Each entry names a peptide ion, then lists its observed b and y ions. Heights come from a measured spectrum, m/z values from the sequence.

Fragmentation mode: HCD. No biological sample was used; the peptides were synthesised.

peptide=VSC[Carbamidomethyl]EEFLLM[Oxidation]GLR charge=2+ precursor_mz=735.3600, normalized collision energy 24
(175.1190, 25) "y1"
(187.1077, 13) "b2"
(288.2030, 6) "y2"
(345.2245, 47) "y3"
(347.1384, 9) "b3"
(476.1810, 20) "b4"
(492.2599, 52) "y4"
(605.2236, 23) "b5"
(605.3439, 84) "y5"
(642.3098, 100) "y10^2+"
(685.8258, 35) "y11^2+"
(718.4280, 63) "y6"
(752.2920, 16) "b6"
(865.4964, 75) "y7"
(978.4601, 12) "b8"
(994.5390, 65) "y8"
(1123.5817, 48) "y9"
(1125.4955, 11) "b9"
(1182.5170, 3) "b10"
(1283.6123, 14) "y10"
(1295.6011, 5) "b11"
(1370.6443, 6) "y11"

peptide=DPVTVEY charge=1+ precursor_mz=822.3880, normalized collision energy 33
(182.0812, 8) "y1"
(213.0870, 58) "b2"
(311.1237, 19) "y2"
(312.1554, 89) "b3"
(413.2031, 100) "b4"
(512.2715, 17) "b5"
(641.3141, 19) "b6"

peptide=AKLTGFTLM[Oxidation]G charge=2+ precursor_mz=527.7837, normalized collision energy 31
(200.1394, 28) "b2"
(223.0747, 100) "y2"
(313.2234, 13) "b3"
(336.1588, 16) "y3"
(414.2711, 11) "b4"
(416.7500, 2) "b8^2+"
(437.2065, 9) "y4"
(471.2926, 4) "b5"
(490.2677, 3) "b9^2+"
(618.3610, 16) "b6"
(719.4086, 43) "b7"
(742.3440, 3) "y7"
(832.4927, 45) "b8"

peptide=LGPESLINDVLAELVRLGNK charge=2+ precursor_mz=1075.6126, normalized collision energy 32
(318.1772, 8) "y3"
(397.2082, 14) "b4"
(431.2613, 6) "y4"
(484.2402, 14) "b5"
(587.3624, 22) "y5"
(597.3243, 22) "b6"
(686.4308, 17) "y6"
(710.4083, 14) "b7"
(720.9121, 6) "y13^2+"
(777.4541, 6) "y14^2+"
(799.5148, 22) "y7"
(824.4512, 6) "b8"
(833.9962, 6) "y15^2+"
(877.5121, 17) "y16^2+"
(928.5574, 22) "y8"
(939.4782, 17) "b9"
(990.5599, 47) "y18^2+"
(999.5945, 50) "y9"
(1002.5599, 6) "b19^2+"
(1019.0706, 25) "y19^2+"
(1038.5466, 8) "b10"
(1112.6786, 53) "y10"
(1151.6306, 8) "b11"
(1211.7471, 39) "y11"
(1326.7739, 28) "y12"
(1440.8169, 100) "y13"
(1553.9010, 58) "y14"
(1666.9850, 17) "y15"
(1719.9640, 6) "b16"
(1754.0171, 17) "y16"

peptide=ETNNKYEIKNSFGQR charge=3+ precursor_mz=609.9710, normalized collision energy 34
(175.1190, 13) "y1"
(231.0975, 5) "b2"
(303.1775, 2) "y2"
(345.1405, 3) "b3"
(360.1990, 21) "y3"
(418.7223, 20) "y7^2+"
(459.1834, 1) "b4"
(475.2643, 11) "y8^2+"
(507.2674, 24) "y4"
(539.7856, 3) "y9^2+"
(587.2784, 3) "b5"
(594.2994, 49) "y5"
(617.8068, 1) "b10^2+"
(621.3173, 12) "y10^2+"
(685.3647, 9) "y11^2+"
(708.3423, 100) "y6"
(742.3862, 7) "y12^2+"
(750.3417, 5) "b6"
(799.4077, 10) "y13^2+"
(836.4373, 22) "y7"
(849.9315, 2) "y14^2+"
(879.3843, 9) "b7"
(949.5214, 7) "y8"
(992.4683, 3) "b8"
(1078.5640, 4) "y9"
(1241.6273, 5) "y10"

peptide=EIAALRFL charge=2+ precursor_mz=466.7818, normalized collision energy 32
(132.1019, 5) "y1"
(243.1339, 8) "b2"
(279.1703, 3) "y2"
(310.2000, 2) "y5^2+"
(435.2714, 20) "y3"
(548.3555, 45) "y4"
(619.3926, 46) "y5"
(690.4297, 100) "y6"
(803.5138, 2) "y7"

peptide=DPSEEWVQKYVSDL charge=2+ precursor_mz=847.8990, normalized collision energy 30
(132.1019, 28) "y1"
(213.0870, 54) "b2"
(247.1288, 75) "y2"
(300.1190, 47) "b3"
(334.1609, 50) "y3"
(429.1616, 61) "b4"
(433.2293, 11) "y4"
(558.2042, 95) "b5"
(631.7880, 26) "b10^2+"
(724.3876, 64) "y6"
(744.2835, 100) "b6"
(843.3519, 77) "b7"
(852.4462, 50) "y7"
(951.5146, 52) "y8"
(971.4105, 50) "b8"
(1099.5055, 27) "b9"
(1137.5939, 36) "y9"
(1262.5688, 50) "b10"
(1266.6365, 20) "y10"
(1361.6372, 31) "b11"

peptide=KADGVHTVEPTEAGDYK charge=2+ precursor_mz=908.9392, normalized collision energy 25
(147.1128, 12) "y1"
(310.1761, 100) "y2"
(315.1663, 41) "b3"
(471.2562, 46) "b5"
(482.2245, 11) "y4"
(553.2617, 19) "y5"
(608.3151, 34) "b6"
(673.8148, 14) "y12^2+"
(709.3628, 18) "b7"
(751.8597, 48) "y14^2+"
(754.3548, 43) "b15^2+"
(808.4312, 34) "b8"
(809.3732, 22) "y15^2+"
(835.8865, 43) "b16^2+"
(844.8917, 32) "y16^2+"
(880.4047, 64) "y8"
(937.4738, 75) "b9"
(1009.4473, 45) "y9"
(1108.5157, 26) "y10"
(1209.5634, 41) "y11"
(1264.6168, 11) "b12"
(1335.6539, 12) "b13"
(1346.6223, 53) "y12"
(1502.7122, 17) "y14"
(1507.7023, 77) "b15"

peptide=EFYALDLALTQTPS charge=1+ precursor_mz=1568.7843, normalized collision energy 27
(203.1026, 2) "y2"
(277.1183, 5) "b2"
(304.1503, 2) "y3"
(440.1816, 8) "b3"
(511.2187, 13) "b4"
(624.3028, 14) "b5"
(646.3406, 3) "y6"
(739.3297, 40) "b6"
(852.4138, 45) "b7"
(923.4509, 100) "b8"
(1036.5350, 40) "b9"
(1137.5826, 22) "b10"
(1366.6890, 13) "b12"